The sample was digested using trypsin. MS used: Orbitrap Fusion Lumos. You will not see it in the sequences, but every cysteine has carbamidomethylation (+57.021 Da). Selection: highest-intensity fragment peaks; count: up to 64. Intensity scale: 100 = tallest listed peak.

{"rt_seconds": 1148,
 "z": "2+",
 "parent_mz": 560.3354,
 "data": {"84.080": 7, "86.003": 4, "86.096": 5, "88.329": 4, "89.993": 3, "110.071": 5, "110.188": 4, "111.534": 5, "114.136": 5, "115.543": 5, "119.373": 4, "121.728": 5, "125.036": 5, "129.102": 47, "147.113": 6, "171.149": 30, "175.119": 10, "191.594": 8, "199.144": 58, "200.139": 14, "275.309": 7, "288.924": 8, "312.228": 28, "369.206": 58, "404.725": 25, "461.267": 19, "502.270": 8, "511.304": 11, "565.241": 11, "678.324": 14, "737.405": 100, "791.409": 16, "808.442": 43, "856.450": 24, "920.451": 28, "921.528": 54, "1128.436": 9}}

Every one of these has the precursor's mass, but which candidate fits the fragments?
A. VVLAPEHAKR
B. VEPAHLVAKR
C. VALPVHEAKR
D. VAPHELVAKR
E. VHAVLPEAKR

Chosen: A (VVLAPEHAKR). The b and y ion matches total 9 for A, 1 for B, 1 for C, 1 for D and 1 for E.

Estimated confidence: 99%
Explained peaks:
mz,ion
175.119,y1
737.405,y6
369.206,y6++
808.442,y7
404.725,y7++
921.528,y8
461.267,y8++
199.144,b2
312.228,b3
791.409,y7-NH3
171.149,a2
200.139,internal AK
84.080,immonium K-NH3
86.096,immonium L/I
110.071,immonium H